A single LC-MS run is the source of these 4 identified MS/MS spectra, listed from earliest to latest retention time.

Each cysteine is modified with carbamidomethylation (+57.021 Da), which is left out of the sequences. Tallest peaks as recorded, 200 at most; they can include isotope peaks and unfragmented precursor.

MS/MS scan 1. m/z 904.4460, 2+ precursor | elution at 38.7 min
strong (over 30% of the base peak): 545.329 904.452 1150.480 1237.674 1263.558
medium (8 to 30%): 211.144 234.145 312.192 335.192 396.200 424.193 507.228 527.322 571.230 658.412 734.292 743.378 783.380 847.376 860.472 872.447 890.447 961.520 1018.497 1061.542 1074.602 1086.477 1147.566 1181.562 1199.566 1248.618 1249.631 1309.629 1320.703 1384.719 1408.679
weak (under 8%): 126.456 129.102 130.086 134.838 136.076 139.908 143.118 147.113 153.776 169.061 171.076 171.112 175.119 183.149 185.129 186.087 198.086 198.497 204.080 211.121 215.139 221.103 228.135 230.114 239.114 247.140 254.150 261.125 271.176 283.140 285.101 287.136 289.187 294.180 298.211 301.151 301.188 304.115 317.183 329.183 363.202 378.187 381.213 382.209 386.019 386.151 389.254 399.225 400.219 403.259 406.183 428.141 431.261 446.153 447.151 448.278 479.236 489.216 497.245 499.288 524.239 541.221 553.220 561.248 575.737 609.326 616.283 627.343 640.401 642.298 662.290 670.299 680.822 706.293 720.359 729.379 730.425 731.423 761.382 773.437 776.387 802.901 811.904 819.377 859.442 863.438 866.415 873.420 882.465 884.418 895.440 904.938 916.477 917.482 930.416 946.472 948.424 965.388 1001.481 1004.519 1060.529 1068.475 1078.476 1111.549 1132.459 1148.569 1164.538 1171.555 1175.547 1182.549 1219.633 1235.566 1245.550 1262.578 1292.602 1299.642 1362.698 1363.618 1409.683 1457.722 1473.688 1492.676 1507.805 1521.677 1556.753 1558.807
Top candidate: GQTHM[+15.9949]YITSDIPLTSK
Conf.: near certain
Runners-up: n/a
Modified residues: oxidation on M5 | Elemental formula: C78H126N20O27S | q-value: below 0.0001 | Protein match: Adenosine deaminase domain-containing protein (SMACR_07113, A0A8S8ZWW9) | Species: Sordaria macrospora | Order not fixed by the main ion series: G1-Q2
Fragment matches: y1-H2O 129.102, y1-NH3 130.086, immonium Y 136.076, y1 147.113, b2-NH3 169.061, internal-IP-CO 183.149, b2 186.087, internal-TH-CO 211.121, internal-IP 211.144, internal-IT 215.139, internal-TH-H2O 221.103, internal-QT 230.114, y2 234.145, internal-TH 239.114, internal-HM[+15.9949] 285.101, b3 287.136, internal-PLT-H2O 294.180, internal-TSD 304.115, internal-PLT 312.192, y3-H2O 317.183, y3 335.192, internal-THM[+15.9949] 386.151, a4 396.200, internal-PLTS 399.225, b4-H2O 406.183, b4 424.193, y4 448.278, b5-CH4SO 507.228, y5-H2O 527.322, y5 545.329, b5-H2O 553.220, internal-HM[+15.9949]YI 561.248, b5 571.230, y6-H2O 640.401, y6 658.412, a6 706.293, b6 734.292, y13++ 761.382, y7 773.437, b7-CH4SO 783.380, y14-H2O++ 802.901, y14++ 811.904, a7 819.377, b7 847.376, y8 860.472, prec-CH4SO++ 872.447, prec-H2O++ 895.440, prec++ 904.452, b8-H2O 930.416, b8 948.424, y9 961.520, y10 1074.602, b10-CH4SO 1086.477, b10 1150.480, b11-CH4SO 1199.566, a11 1235.566, y11 1237.674, b11-H2O 1245.550, b11 1263.558, y12-CH4SO 1320.703, b14-H2O 1556.753, y14-CH4SO 1558.807

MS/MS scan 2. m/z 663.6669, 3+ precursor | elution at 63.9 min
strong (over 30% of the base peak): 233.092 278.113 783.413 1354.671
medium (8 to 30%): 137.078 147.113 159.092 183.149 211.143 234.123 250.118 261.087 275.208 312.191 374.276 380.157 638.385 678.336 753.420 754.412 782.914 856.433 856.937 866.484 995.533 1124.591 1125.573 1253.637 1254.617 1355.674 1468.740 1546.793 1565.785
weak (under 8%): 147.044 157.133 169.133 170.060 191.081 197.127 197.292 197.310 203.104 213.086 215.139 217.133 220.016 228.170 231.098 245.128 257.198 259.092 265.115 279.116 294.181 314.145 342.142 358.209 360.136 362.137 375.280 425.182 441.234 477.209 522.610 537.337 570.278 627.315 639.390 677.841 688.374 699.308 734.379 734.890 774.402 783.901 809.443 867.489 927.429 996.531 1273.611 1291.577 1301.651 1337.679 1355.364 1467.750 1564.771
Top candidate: YNFPLTEEELDTYVKK
Conf.: near certain
Runners-up: n/a
Modified residues: none | Elemental formula: C92H137N19O30 | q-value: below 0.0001 | Protein match: Uncharacterized protein (SMACR_02584, A0A8S8ZY91) | Species: Sordaria macrospora | Order not fixed by the main ion series: Y1-N2
Fragment matches: y1 147.113, internal-PL-CO 183.149, internal-LT-H2O 197.127, internal-TE-CO 203.104, internal-PL 211.143, internal-TE-H2O 213.086, internal-LT 215.139, internal-FP-CO 217.133, internal-VK 228.170, internal-TE 231.098, internal-FP 245.128, a2 250.118, y2-H2O 257.198, internal-EE 259.092, b2-NH3 261.087, y2 275.208, b2 278.113, b2 M+1 279.116, internal-PLT-H2O 294.181, internal-PLT 312.191, y3 374.276, y3 M+1 375.280, b3 425.182, internal-PLTE 441.234, y4 537.337, internal-PLTEE 570.278, y10++ 627.315, y5 638.385, y5 M+1 639.390, y11++ 677.841, y12++ 734.379, y6 753.420, y13-NH3++ 774.402, y13++ 782.914, y14++ 856.433, y7 866.484, y7 M+1 867.489, y8 995.533, y8 M+1 996.531, y9 1124.591, y10 1253.637, y11 1354.671, y11 M+1 1355.674, y12 1467.750, y13-H2O 1546.793

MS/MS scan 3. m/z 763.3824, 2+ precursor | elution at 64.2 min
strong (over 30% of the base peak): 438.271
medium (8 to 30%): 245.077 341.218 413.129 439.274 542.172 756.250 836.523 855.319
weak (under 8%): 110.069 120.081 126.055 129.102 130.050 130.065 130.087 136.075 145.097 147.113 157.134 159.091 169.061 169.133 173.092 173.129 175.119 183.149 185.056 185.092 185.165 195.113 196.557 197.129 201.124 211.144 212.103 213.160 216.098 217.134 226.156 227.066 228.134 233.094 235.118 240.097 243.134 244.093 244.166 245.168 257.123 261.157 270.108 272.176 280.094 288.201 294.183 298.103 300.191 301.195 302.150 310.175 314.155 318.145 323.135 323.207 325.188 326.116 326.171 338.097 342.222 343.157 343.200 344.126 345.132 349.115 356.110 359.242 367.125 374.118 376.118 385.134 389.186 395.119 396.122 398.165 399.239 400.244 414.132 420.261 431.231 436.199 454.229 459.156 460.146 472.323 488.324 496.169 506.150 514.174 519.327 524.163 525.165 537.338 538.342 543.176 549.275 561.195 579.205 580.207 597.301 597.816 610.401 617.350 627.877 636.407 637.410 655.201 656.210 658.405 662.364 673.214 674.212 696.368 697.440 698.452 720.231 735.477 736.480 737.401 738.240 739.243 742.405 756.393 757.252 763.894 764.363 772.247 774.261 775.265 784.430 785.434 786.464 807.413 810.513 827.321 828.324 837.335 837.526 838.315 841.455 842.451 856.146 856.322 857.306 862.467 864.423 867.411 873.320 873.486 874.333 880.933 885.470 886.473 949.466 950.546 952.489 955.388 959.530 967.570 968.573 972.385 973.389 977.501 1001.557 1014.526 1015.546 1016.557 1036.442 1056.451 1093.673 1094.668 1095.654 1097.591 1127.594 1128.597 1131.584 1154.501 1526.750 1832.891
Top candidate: QGEDEMTVVVPPPK
Conf.: near certain
Runners-up: n/a
Modified residues: none | Elemental formula: C66H108N16O23S | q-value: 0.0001 | Protein match: PCI domain-containing protein (SMACR_03664, A0A8S9A1V5) | Species: Sordaria macrospora | Order not fixed by the main ion series: Q1-E5
Fragment matches: y1-H2O 129.102, y1-NH3 130.087, y1 147.113, b2-NH3 169.061, internal-VP-CO 169.133, internal-TV-CO 173.129, internal-PP 195.113, internal-VP 197.129, internal-TV 201.124, y2-H2O 226.156, internal-ED-H2O 227.066, internal-MT 233.094, y2 244.166, internal-ED 245.077, y2 M+1 245.168, internal-VPP 294.183, b3-NH3 298.103, internal-TVV 300.191, internal-TVV M+1 301.195, y3-H2O 323.207, y3 341.218, y3 M+1 342.222, internal-EDE-H2O 356.110, internal-EDE 374.118, internal-DEM 376.118, b4-NH3 413.129, b4-NH3 M+1 414.132, y4-H2O 420.261, internal-MTVV 431.231, y4 438.271, y4 M+1 439.274, y5 537.338, y5 M+1 538.342, b5-NH3 542.172, b5-NH3 M+1 543.176, y6 636.407, y6 M+1 637.410, b6-NH3 673.214, b6-NH3 M+1 674.212, y7 735.477, y7 M+1 736.480, b7-NH3 774.261, b7-NH3 M+1 775.265, y8 836.523, y8 M+1 837.526, y9-NH3 950.546, y9 967.570, y9 M+1 968.573

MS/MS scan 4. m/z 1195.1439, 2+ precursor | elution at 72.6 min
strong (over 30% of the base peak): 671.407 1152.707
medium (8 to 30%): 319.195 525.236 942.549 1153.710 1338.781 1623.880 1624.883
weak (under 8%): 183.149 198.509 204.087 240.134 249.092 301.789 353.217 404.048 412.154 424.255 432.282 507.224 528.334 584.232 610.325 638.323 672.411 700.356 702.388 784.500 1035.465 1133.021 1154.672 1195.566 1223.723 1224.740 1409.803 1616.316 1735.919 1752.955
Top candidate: LYTM[+15.9949]IQGGTANAPISAIPAAIATK
Conf.: very likely
Runners-up: n/a
Modified residues: oxidation on M4 | Elemental formula: C106H177N27O33S | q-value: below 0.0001 | Protein match: Probable glucan endo-1,3-beta-glucosidase eglC (SMACR_00971, A0A8S8ZLF7) | Species: Sordaria macrospora | Order not fixed by the main ion series: L1-M4, G7-N11, P13-I14, S15-A16, P18-A20, A22-K24
Fragment matches: internal-PAA 240.134, y3 319.195, internal-AIPA 353.217, internal-YTM[+15.9949] 412.154, internal-PAAIA 424.255, y4 432.282, b4-H2O 507.224, b4 525.236, a5 610.325, b5 638.323, y7 671.407, y7 M+1 672.411, y8 784.500, y10 942.549, b10-NH3 1035.465, y12 1152.707, y12 M+1 1153.710, y13 1223.723, y18 1623.880, y18 M+1 1624.883

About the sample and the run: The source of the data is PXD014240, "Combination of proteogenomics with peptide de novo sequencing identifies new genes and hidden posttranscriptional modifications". The sample derives from Sordaria macrospora. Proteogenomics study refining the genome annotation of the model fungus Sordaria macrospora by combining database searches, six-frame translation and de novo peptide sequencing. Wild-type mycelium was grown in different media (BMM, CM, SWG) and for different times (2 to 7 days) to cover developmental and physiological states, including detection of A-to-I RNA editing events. Conditions of this sample: strain: R19027 (wild type); genotype: wild type; genome: PRJNA391581; material: mycelium; time: 7 days; medium: BMM liquid medium; method: trypsin digestion, pH 8. Digested with trypsin.